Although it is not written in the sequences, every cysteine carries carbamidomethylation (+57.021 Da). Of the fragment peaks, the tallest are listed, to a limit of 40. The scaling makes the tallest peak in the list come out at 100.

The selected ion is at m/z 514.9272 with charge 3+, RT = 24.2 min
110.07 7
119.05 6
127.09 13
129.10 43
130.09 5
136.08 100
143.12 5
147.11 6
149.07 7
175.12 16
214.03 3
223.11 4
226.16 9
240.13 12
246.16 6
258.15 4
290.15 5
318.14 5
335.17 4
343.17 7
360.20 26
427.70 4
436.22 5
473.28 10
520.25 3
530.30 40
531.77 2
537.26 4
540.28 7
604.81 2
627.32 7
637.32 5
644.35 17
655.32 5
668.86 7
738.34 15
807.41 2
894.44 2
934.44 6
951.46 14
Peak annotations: [(175.12, "y1 +R"), (246.16, "y2 +A"), (360.20, "y3 +N"), (473.28, "y4 +L"), (530.30, "y5 +G"), (644.35, "y6 +N"), (807.41, "y7 +Y"), (894.44, "y8 +S"), (951.46, "y9 +G"), (540.28, "y10(2+) +K"), (604.81, "y11(2+) +E"), (335.17, "b2 +YK(carb)"), (343.17, "y3-17"), (627.32, "y6-17"), (934.44, "y9-17"), (531.77, "y10-17(2+)"), (318.14, "b2-17"), (436.22, "a3"), (240.13, "int EK-18"), (258.15, "int EK"), (136.08, "Imm-Y")]
Leading candidate: YK(carb)EKGSYNGLNAR (confidence 0.45) / (carb)-YKEKGSYNGLNAR (confidence 0.40)
Observed mass: 1541.760 Da

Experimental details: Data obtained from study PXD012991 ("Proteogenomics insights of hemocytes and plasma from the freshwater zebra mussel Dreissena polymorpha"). The sample derives from Dreissena polymorpha. The enzyme used for digestion was trypsin. Note that the instrument was Q Exactive.